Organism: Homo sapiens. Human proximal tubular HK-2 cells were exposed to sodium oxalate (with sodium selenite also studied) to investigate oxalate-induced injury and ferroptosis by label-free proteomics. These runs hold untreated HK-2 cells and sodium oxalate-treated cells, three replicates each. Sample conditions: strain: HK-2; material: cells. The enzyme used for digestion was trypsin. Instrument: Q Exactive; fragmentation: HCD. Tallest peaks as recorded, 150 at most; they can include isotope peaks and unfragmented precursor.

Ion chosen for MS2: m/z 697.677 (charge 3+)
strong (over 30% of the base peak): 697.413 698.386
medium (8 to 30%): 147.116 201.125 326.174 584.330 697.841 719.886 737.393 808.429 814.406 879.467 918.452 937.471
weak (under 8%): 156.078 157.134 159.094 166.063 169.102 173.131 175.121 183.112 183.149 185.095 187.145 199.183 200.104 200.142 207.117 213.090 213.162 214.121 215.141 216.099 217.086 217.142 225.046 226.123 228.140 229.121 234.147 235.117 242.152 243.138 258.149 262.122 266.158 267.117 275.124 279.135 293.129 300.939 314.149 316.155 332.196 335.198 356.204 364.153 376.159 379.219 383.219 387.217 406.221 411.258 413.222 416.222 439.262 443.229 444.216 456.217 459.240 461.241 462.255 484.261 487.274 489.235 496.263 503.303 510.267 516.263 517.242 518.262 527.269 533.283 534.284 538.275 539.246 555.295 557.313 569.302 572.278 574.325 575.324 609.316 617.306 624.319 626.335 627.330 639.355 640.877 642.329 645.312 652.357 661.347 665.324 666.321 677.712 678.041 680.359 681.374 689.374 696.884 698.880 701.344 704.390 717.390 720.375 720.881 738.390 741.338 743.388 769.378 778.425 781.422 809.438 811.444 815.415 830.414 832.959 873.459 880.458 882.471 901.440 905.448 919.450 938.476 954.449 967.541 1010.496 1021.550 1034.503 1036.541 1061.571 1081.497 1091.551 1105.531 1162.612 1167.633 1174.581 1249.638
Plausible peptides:
1. VNAQAAAYEYMAAYIENAK	confident, 99%
Calculated monoisotopic mass: 2089.9779 Da
Matched intensity: 22%
Cleavages seen: 14 of 18
From protein: COP9 signalosome complex subunit 5 (COPS5, Q92905)
Residues: 107-125
Precursor neutral mass: 2090.009 Da
Annotation: 147.116 [y1], 200.142 [y2-H2O], 201.125 [y2-NH3], 214.121 [b2], 314.149 [int. NAQ], 332.196 [y3], 364.153 [int. AYE], 413.222 [b4], 443.229 [y4-H2O], 444.216 [y4-NH3], 461.241 [y4], 484.261 [b5], 538.275 [b6-NH3], 555.295 [b6], 574.325 [y5], 575.324 [y5 iso1], 626.335 [b7], 720.375 [y6-NH3], 737.393 [y6], 738.390 [y6 iso1], 808.429 [y7], 809.438 [y7 iso1], 879.467 [y8], 918.452 [b9], 919.450 [b9 iso1], 1010.496 [y9], 1081.497 [b10]